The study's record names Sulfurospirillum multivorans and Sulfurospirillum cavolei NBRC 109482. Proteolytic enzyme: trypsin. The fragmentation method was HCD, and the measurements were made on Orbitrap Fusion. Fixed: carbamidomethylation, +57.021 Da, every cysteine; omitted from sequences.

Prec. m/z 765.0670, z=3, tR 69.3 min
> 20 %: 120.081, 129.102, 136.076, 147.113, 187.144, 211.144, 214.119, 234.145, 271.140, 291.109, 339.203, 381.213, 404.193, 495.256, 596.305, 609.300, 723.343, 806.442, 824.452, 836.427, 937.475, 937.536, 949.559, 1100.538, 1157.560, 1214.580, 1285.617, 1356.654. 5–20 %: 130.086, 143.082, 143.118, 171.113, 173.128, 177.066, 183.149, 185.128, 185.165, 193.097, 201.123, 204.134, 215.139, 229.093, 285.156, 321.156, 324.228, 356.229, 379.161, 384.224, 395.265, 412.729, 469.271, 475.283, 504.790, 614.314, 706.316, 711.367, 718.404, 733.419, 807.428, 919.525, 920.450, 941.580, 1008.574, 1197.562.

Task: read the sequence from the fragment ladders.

The precursor, m/z 765.0670 with charge state 3+, has neutral mass 2292.179 Da.

Stepping through the y ions from the C-terminus, beginning from water plus a proton (19.018):
y1 147.113: +128.095 = K
y2 234.145: +87.032 = S
y3 381.213: +147.068 = F
y4 495.256: +114.043 = N
y5 609.300: +114.044 = N
y6 723.343: +114.043 = N
y7 836.427: +113.084 = L/I
y8 937.475: +101.048 = T
y9 1100.538: +163.063 = Y
y10 1157.560: +57.022 = G
y11 1214.580: +57.020 = G
y12 1285.617: +71.037 = A
y13 1356.654: +71.037 = A
Going from the last y ion to the whole peptide (MH+): 936.53 = an open gap

Series: b; read from: N-terminus; start: a proton (1.007):
b2 214.119: +213.112 = maybe G + R, or N + V; order not shown
b3 271.140: +57.021 = G
b4 384.224: +113.084 = L/I
b6 614.314: +230.090 = maybe E + T, or M + V; order not shown
b7 711.367: +97.053 = P
b8 824.452: +113.085 = L/I
b9 937.536: +113.084 = L/I
b10 1008.574: +71.038 = A

That gives <gap 213.112>GL<gap 230.090>PLLAAGGYTLNNNFSK; these steps do not settle the rest. L is written for L/I.

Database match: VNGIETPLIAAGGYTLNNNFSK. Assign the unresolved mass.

VN weighs 213.111, for the gap of 213.112.
ET weighs 230.090, for the gap of 230.090.
The whole peptide comes to 2292.175 Da, against 2292.179 measured.

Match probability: 99%
Assignments: [(136.076, "immonium Y"), (937.475, "y8"), (824.452, "b8"), (723.343, "y6"), (1214.580, "y11"), (836.427, "y7"), (1157.560, "y10"), (271.140, "b3"), (129.102, "y1-18"), (937.536, "b9"), (214.119, "b2"), (234.145, "y2"), (1100.538, "y9"), (1285.617, "y12"), (609.300, "y5"), (806.442, "b8-18"), (1356.654, "y13"), (147.113, "y1"), (211.144, "PL internal"), (495.256, "y4"), (381.213, "y3"), (596.305, "b6-18"), (120.081, "immonium F"), (187.144, "TL-28 internal"), (324.228, "PLI internal"), (706.316, "y6-17"), (1008.574, "b10"), (614.314, "b6"), (1197.562, "y11-17"), (919.525, "b9-18"), (185.128, "IA internal"), (395.265, "PLIA internal"), (807.428, "b8-17"), (215.139, "TL internal"), (384.224, "b4"), (229.093, "NN internal"), (130.086, "y1-17"), (183.149, "PL-28 internal"), (356.229, "a4"), (285.156, "NGI internal"), (143.118, "GI-28 internal"), (143.082, "AA internal"), (379.161, "GGYT internal"), (920.450, "y8-17"), (171.113, "GI internal"), (711.367, "b7")]